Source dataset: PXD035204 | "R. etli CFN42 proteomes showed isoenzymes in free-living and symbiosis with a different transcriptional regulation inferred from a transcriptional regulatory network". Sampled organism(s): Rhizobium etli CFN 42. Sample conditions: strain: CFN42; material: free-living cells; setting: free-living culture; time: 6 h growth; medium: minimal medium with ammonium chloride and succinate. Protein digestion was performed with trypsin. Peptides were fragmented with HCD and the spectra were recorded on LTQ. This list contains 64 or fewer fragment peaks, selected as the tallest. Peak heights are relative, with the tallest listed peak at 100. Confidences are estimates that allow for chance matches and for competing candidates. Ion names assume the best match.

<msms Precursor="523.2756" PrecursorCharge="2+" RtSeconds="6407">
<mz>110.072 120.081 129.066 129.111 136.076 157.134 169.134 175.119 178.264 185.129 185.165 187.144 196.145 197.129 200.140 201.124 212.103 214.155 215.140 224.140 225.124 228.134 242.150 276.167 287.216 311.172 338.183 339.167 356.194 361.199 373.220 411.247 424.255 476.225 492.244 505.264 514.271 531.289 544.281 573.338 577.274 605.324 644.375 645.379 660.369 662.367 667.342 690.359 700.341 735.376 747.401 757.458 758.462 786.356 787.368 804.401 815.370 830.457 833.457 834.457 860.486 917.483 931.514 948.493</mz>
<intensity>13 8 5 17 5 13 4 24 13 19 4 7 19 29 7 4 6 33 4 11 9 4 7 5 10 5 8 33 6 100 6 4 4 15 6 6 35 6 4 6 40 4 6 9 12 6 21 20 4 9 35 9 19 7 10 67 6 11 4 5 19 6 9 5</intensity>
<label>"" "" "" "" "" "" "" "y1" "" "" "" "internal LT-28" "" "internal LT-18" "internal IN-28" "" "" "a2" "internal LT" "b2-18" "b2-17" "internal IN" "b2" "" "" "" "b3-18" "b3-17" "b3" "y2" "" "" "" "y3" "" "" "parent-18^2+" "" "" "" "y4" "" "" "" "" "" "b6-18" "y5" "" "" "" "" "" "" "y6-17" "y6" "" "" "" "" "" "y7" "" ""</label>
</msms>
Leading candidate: QINLTDWR
Reliability: confident, 99%
Modifications: none
Formula: C46H72N14O14
Theoretical neutral mass: 1044.5352 Da
Precursor error: +1.3 ppm
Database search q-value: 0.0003
From protein: Probable lipoprotein ABC transporter, permease protein (RHE_CH01624, Q2K9R3)
Organism: Rhizobium etli
Observed mass: 1044.537 Da
Order taken from the database: none